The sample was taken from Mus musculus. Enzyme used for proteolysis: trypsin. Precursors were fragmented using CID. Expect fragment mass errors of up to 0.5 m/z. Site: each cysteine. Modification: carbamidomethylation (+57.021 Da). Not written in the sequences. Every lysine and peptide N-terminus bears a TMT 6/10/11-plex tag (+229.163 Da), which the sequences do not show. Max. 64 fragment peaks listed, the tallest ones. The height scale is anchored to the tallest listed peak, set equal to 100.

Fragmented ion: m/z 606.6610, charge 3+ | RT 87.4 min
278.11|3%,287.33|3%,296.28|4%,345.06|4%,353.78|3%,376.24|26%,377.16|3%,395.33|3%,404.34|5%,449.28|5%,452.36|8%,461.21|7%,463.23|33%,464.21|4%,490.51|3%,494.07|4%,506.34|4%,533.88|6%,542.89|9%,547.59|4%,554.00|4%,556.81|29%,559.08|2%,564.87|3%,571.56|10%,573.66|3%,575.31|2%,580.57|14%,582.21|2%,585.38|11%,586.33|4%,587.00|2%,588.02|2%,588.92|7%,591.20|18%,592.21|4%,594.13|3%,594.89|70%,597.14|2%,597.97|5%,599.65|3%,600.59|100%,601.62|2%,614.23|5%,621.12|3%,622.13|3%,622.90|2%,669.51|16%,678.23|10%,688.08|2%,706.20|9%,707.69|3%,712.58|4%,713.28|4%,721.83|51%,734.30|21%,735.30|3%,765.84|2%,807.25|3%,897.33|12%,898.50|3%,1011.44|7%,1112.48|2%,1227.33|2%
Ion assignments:
| m/z | ion |
|---|---|
| 376.24 | y1+ +K |
| 463.23 | y2+ +S |
| 591.20 | y3+ +Q |
| 706.20 | y4+ +D |
| 807.25 | y5+ +T |
| 404.34 | y5++ |
| 461.21 | y6++ +N |
| 542.89 | y7++ +Y |
| 734.30 | b4+ |
| 897.33 | b5+ +Y |
| 449.28 | b5++ |
| 1011.44 | b6+ +N |
| 506.34 | b6++ |
| 1112.48 | b7+ +T |
| 556.81 | b7++ |
| 614.23 | b8++ +D |
| 678.23 | b9++ +Q |
| 721.83 | b10++ +S |
| 669.51 | b9-H2O++ |
| 600.59 | precursor-H2O+++ |
| 377.16 | y1+ iso1 |
| 464.21 | y2+ iso1 |
| 592.21 | y3+ iso1 |
| 735.30 | b4+ iso1 |
| 898.50 | b5+ iso1 |
Sequences that fit:
  IDYIYNTDQSK - near certain, 99%
Calculated monoisotopic mass: 1816.9613 Da
Intensity explained: 64%
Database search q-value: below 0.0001
Source protein: Adhesion G protein-coupled receptor L3 (Adgrl3, Q80TS3)
Location: 407-417
Taxon: Mus musculus
Order not shown by the fragments: I1-I4